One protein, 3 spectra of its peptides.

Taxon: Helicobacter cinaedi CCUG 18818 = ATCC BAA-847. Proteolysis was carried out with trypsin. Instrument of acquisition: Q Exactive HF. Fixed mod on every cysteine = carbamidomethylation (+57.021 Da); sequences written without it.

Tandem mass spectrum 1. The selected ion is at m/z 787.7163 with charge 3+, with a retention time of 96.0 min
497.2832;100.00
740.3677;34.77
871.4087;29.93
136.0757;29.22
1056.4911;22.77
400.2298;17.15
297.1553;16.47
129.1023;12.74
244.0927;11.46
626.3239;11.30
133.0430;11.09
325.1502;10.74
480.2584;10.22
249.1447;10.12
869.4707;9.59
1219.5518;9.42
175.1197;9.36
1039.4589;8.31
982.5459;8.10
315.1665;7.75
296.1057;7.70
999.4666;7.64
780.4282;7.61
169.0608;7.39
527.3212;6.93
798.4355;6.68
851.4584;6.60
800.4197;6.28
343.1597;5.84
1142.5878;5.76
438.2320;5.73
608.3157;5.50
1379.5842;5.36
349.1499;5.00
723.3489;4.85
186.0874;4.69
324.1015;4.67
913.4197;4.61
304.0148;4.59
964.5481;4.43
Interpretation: EGGVLDKVALCYGQMNEPPGAR
Assignment confidence: 99%
Peak assignments:
| m/z | ion |
|---|---|
| 133.0430 | C(cam) immonium |
| 136.0757 | Y immonium |
| 169.0608 | b2-H2O |
| 175.1197 | y1 |
| 186.0874 | internal GQ |
| 244.0927 | b3 |
| 249.1447 | y5^2 |
| 296.1057 | internal CY-CO |
| 315.1665 | a4 |
| 324.1015 | internal CY |
| 325.1502 | b4-H2O |
| 343.1597 | b4 |
| 349.1499 | internal YGQ |
| 400.2298 | y4 |
| 438.2320 | b5-H2O |
| 480.2584 | y5-NH3 |
| 497.2832 | y5 |
| 608.3157 | y6-H2O |
| 626.3239 | y6 |
| 723.3489 | y7-NH3 |
| 740.3677 | y7 |
| 780.4282 | b8-H2O |
| 798.4355 | b8 |
| 851.4584 | b9-H2O |
| 869.4707 | b9 |
| 871.4087 | y8 |
| 964.5481 | b10-H2O |
| 999.4666 | y9 |
| 1039.4589 | y10-NH3 |
| 1056.4911 | y10 |
| 1142.5878 | b11 |
| 1219.5518 | y11 |
| 1379.5842 | y12 |

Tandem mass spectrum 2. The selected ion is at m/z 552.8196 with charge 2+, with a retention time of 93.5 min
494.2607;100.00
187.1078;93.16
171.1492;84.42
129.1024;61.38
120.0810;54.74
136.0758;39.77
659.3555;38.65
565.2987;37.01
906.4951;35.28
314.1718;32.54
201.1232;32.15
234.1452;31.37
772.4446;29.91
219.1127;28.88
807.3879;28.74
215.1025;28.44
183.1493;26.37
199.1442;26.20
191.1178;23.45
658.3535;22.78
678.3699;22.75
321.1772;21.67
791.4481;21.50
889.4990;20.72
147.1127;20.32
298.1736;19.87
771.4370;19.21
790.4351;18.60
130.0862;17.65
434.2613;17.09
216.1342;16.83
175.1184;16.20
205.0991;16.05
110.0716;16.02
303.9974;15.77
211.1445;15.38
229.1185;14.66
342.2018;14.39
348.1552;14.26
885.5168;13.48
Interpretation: VVDLLAPYSK
Assignment confidence: 99%
Peak assignments:
| m/z | ion |
|---|---|
| 129.1024 | y1-H2O |
| 130.0862 | y1-NH3 |
| 136.0758 | Y immonium |
| 147.1127 | y1 |
| 171.1492 | a2 |
| 199.1442 | b2 |
| 216.1342 | y2-H2O |
| 234.1452 | y2 |
| 314.1718 | b3 |
| 342.2018 | internal DLL |
| 348.1552 | internal PYS |
| 494.2607 | y4 |
| 565.2987 | y5 |
| 906.4951 | y8 |
Further peaks fit a co-eluting peptide: DVVNEILSSK/2 at m/z 552.30, with b2 215.1025, y3 321.1772, y4 434.2613, y7 790.4351, y8 889.4990

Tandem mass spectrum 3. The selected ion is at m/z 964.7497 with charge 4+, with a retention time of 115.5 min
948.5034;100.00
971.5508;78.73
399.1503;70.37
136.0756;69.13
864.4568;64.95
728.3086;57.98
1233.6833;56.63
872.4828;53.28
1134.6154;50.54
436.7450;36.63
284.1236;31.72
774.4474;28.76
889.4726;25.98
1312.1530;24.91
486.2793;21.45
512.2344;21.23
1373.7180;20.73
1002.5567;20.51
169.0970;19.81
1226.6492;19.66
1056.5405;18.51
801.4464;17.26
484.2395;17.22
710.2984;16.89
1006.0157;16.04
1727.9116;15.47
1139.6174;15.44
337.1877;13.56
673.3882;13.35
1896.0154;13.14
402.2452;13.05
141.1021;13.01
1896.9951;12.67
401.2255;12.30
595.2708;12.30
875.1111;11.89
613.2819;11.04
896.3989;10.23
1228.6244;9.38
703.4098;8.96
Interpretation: KGSITSVQAVYVPADDLTDPAPASVFSHLDATTVLNR
Assignment confidence: 99%
Peak assignments:
| m/z | ion |
|---|---|
| 136.0756 | Y immonium |
| 169.0970 | b2-NH3 |
| 284.1236 | internal PAD |
| 337.1877 | internal PAPA |
| 399.1503 | internal PADD |
| 401.2255 | b8^2 |
| 402.2452 | y3 |
| 436.7450 | b9^2 |
| 486.2793 | b10^2 |
| 512.2344 | internal PADDL |
| 613.2819 | internal PADDLT |
| 673.3882 | b7 |
| 703.4098 | y6 |
| 774.4474 | y7 |
| 801.4464 | b8 |
| 864.4568 | y16^2 |
| 872.4828 | b9 |
| 875.1111 | y25^3 |
| 889.4726 | y8 |
| 948.5034 | y18^2 |
| 971.5508 | b10 |
| 1002.5567 | y9 |
| 1006.0157 | y19^2 |
| 1056.5405 | y20^2 |
| 1134.6154 | b11 |
| 1139.6174 | y10 |
| 1226.6492 | y11 |
| 1233.6833 | b12 |
| 1312.1530 | y25^2 |
| 1373.7180 | y12 |
| 1727.9116 | y16 |

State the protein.
ATP synthase subunit beta (atpD, A0AAI8QH18).

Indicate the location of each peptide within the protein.
VVDLLAPYSK (135-144), EGGVLDKVALCYGQMNEPPGAR (198-219), KGSITSVQAVYVPADDLTDPAPASVFSHLDATTVLNR (291-327).

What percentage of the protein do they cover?
69 of its 466 residues (15%).